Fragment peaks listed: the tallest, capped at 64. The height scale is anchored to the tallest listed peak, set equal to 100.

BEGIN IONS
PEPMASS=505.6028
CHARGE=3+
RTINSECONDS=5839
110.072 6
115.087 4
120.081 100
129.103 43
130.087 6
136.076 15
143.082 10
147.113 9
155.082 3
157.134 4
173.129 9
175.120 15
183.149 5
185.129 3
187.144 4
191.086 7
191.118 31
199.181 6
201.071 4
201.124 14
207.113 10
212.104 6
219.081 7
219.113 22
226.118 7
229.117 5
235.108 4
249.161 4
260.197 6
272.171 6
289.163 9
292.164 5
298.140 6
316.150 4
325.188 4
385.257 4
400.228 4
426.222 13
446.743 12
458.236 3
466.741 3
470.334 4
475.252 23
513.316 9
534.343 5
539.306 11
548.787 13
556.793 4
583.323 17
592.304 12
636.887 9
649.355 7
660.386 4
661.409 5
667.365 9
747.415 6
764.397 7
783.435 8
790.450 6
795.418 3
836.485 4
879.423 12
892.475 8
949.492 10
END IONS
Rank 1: FALSFGPQQLHNR
Assignment confidence: confident, 99%
PTMs: none; Molecular formula: C69H103N21O18; Monoisotopic mass: 1513.7790 Da; Mass error: +5.0 ppm; Intensity explained: 55%; Measured neutral mass: 1513.787 Da
Fragment matches: 110.072 is immonium H, 120.081 is immonium F, 155.082 is internal GP, 157.134 is internal AL-CO, 173.129 is internal LS-CO, 175.120 is y1+, 185.129 is internal AL, 191.118 is a2+, 201.124 is internal LS, 207.113 is internal SF-CO, 219.113 is b2+, 226.118 is internal PQ, 235.108 is internal SF, 289.163 is y2+, 426.222 is y3+, 446.743 is y7++, 466.741 is y8-NH3++, 475.252 is y8++, 539.306 is y4+, 548.787 is y9++, 592.304 is y10++, 667.365 is y5+, 795.418 is y6+, 892.475 is y7+, 949.492 is y8+

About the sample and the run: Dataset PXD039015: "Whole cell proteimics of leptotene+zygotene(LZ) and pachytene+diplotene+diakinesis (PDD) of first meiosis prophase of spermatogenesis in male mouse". Organism: Mus musculus. Proteins were cut into peptides with trypsin. Acquisition details: instrument Q Exactive Plus, fragmentation HCD.